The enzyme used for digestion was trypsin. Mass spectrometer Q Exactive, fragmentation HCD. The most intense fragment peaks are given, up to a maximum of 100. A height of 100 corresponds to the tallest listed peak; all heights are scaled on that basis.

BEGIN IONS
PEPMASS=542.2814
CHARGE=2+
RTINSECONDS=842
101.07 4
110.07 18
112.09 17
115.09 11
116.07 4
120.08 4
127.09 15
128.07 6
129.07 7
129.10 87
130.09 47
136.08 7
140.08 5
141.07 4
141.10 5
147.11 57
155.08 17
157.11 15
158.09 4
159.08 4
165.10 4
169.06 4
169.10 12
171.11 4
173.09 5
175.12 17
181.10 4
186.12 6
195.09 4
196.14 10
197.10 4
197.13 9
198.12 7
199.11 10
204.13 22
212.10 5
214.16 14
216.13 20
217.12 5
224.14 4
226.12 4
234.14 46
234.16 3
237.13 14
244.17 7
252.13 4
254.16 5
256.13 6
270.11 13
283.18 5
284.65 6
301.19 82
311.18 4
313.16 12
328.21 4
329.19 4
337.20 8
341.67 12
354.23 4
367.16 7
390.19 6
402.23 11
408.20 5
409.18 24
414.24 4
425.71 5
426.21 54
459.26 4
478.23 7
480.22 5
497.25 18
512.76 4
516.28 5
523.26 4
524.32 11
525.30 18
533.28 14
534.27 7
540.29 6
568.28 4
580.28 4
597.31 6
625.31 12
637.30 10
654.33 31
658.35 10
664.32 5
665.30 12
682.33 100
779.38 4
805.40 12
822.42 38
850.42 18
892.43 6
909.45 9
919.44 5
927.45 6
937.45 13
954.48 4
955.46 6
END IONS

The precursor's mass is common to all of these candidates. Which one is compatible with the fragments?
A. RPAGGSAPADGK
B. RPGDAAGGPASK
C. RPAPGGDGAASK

Answer B: RPGDAAGGPASK. Matched b and y ions per candidate: 7 for A, 22 for B and 9 for C.

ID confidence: high, 99%
Annotation: 147.11 = y1 | 234.14 = y2 | 402.23 = y4 | 459.26 = y5 | 516.28 = y6 | 658.35 = y8 | 927.45 = y11 | 254.16 = b2 | 311.18 = b3 | 426.21 = b4 | 497.25 = b5 | 568.28 = b6 | 284.65 = b6^2 | 625.31 = b7 | 313.16 = b7^2 | 682.33 = b8 | 341.67 = b8^2 | 779.38 = b9 | 390.19 = b9^2 | 850.42 = b10 | 425.71 = b10^2 | 937.45 = b11 | 129.10 = y1-18 | 130.09 = y1-17 | 216.13 = y2-18 | 217.12 = y2-17 | 909.45 = y11-18 | 237.13 = b2-17 | 408.20 = b4-18 | 409.18 = b4-17 | 480.22 = b5-17 | 664.32 = b8-18 | 665.30 = b8-17 | 919.44 = b11-18 | 540.29 = a6 | 597.31 = a7 | 654.33 = a8 | 822.42 = a10 | 533.28 = precursor-18^2 | 101.07 = AG-28 internal | 127.09 = PG-28 internal | 129.07 = AG internal | 141.07 = AS-18 internal | 141.10 = PA-28 internal | 155.08 = PG internal | 159.08 = AS internal | 169.10 = PA internal | 212.10 = GGP internal | 226.12 = GPA internal | 256.13 = PAS internal | 270.11 = PGD internal | 112.09 = immonium R-17